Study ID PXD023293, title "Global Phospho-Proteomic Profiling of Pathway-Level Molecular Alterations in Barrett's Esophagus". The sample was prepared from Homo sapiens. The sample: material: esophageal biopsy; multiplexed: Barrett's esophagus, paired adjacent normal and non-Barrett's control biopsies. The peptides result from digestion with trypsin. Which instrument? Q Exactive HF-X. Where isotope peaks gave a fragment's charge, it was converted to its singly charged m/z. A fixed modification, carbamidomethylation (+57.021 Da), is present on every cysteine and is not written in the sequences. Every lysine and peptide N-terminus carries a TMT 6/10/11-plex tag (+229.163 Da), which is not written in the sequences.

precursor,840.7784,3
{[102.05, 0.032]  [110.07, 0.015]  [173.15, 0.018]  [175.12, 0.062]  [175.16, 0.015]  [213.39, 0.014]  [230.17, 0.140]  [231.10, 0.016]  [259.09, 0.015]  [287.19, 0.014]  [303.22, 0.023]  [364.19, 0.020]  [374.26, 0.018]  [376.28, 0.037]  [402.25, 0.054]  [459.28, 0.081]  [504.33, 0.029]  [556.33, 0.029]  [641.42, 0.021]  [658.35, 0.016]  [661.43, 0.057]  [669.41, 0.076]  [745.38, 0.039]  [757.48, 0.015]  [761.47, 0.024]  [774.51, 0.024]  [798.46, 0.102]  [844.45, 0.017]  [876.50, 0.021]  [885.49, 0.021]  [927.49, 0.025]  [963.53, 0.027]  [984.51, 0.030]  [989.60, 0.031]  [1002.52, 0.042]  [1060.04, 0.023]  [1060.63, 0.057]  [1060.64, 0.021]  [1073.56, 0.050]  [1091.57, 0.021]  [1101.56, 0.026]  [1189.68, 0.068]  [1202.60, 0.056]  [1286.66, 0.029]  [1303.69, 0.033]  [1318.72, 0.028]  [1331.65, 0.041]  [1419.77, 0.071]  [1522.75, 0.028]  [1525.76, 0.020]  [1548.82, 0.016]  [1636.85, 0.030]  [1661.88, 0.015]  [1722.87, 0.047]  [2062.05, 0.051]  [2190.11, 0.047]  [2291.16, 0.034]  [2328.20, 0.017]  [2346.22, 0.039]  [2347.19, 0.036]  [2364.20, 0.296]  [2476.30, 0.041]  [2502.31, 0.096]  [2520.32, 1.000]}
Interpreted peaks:
- 175.12: y1 +R
- 774.51: y4 +LKE
- 989.60: y6 +SQ
- 1060.63: y7 +A
- 1189.68: y8 +E
- 1318.72: y9 +E
- 1419.77: y10 +T
- 1548.82: y11 +E
- 1722.87: y13 +SS
- 2062.05: y16 +PLE
- 1060.04: y17 2+ +G
- 2190.11: y18 +A
- 402.25: b2 +TA
- 459.28: b3 +G
- 556.33: b4 +P
- 669.41: b5 +L
- 798.46: b6 +E
- 885.49: b7 +S
- 1101.56: b9 +SE
- 1202.60: b10 +T
- 1331.65: b11 +E
- 2346.22: b18
- 757.48: y4-NH3
- 2328.20: b18-H2O
- 303.22: a1
- 374.26: a2
- 641.42: a5
- 2520.32: p
- 102.05: immonium E
- 230.17: tag ion
Peptide: TAGPLESSETEEASQLKER - 99%
Mods: only the fixed ones; Error: +0.5 ppm; Explained intensity: 65%; Bond coverage: 15 of 18; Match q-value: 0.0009; Protein match: Ribosome-binding protein 1 (RRBP1, Q9P2E9); Residues the ladder does not order: S14-Q15, L16-E18